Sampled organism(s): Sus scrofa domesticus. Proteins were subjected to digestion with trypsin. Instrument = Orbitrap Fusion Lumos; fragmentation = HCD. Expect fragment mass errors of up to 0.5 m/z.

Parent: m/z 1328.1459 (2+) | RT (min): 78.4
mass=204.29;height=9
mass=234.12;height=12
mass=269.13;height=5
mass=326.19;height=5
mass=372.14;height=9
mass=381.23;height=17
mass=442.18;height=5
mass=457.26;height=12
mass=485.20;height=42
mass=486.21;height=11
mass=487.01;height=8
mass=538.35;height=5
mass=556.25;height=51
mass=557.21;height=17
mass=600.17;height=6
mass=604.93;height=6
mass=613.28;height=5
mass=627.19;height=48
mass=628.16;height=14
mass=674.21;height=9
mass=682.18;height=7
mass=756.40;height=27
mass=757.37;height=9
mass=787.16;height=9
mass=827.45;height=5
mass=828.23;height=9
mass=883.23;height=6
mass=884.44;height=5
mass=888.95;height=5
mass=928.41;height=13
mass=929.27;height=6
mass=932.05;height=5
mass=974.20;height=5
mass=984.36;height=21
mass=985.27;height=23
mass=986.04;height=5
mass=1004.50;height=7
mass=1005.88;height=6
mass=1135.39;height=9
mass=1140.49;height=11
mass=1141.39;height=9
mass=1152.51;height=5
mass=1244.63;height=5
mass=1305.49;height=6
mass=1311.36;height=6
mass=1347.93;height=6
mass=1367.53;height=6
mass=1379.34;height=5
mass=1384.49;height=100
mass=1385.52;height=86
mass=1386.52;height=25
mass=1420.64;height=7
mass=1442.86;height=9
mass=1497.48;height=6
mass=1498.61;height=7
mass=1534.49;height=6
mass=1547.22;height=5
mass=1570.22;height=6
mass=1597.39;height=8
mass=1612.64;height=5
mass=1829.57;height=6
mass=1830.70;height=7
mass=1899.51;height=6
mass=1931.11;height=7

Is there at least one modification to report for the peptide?
Yes, it has cyclisation to pyroglutamate on the N-terminus.

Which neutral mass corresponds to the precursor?
2654.277 Da. Working: subtract the proton mass 1.00728 from the m/z, then multiply by 2.

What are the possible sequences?
(pyro)-QFLLAAEATDDIPFGVTSNSDVFSK
Confidence in the match: 0.99

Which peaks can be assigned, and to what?
234.12 y2, 381.23 y3, 682.18 y6, 883.23 y8, 984.36 y9, 1384.49 y13, 1612.64 y15, 372.14 b3, 485.20 b4, 556.25 b5, 627.19 b6, 756.40 b7, 827.45 b8, 928.41 b9, 1367.53 y13-NH3, 1005.88 y19-H2O++, 538.35 b5-H2O, 1498.61 b14-NH3, 457.26 a4, 1140.49 y11 or b11-H2O, 486.21 b4 M+1, 557.21 b5 M+1, 628.16 b6 M+1, 757.37 b7 M+1, 929.27 b9 M+1, 1385.52 y13 M+1

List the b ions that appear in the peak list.
b3, b4, b5, b6, b7, b8 and b9.